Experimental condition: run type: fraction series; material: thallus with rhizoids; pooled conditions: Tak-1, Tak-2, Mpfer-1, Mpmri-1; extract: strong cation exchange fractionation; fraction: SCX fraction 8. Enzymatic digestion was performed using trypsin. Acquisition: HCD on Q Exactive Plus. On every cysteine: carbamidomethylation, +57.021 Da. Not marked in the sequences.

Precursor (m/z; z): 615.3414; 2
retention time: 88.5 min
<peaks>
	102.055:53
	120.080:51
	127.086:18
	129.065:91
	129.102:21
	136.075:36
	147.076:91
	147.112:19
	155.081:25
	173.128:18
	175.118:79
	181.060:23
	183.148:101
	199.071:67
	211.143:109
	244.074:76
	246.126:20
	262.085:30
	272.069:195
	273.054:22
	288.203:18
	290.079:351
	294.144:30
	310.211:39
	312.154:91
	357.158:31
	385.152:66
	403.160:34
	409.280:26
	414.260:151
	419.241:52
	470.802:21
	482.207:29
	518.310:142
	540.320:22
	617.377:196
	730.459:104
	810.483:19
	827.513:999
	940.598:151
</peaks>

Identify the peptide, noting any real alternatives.
ECLPLVVMLR
Assignment confidence: confident

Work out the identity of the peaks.
ion	m/z
y1	175.118
y2	288.203
y3	419.241
y4	518.310
y5	617.377
y6	730.459
y7	827.513
y7(2+)	414.260
y8	940.598
y8(2+)	470.802
b2	290.079
b3	403.160
y7-NH3	810.483
b2-H2O	272.069
b3-H2O	385.152
b4-H2O	482.207
a1	102.055
a2	262.085
LP-CO internal	183.148
LP internal	211.143
PLV internal	310.211
PLVV internal	409.280
PLVVM internal	540.320

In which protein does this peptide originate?
40S ribosomal protein S4 (AXG93_2167s1280, A0A176W437), residues 40 to 49.

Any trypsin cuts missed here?
None were missed.

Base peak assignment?
That peak, m/z 827.513, is y7: the last 7 residues (PLVVMLR), charge 1+.

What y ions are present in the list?
y1, y2, y3, y4, y5, y6, y7 and y8.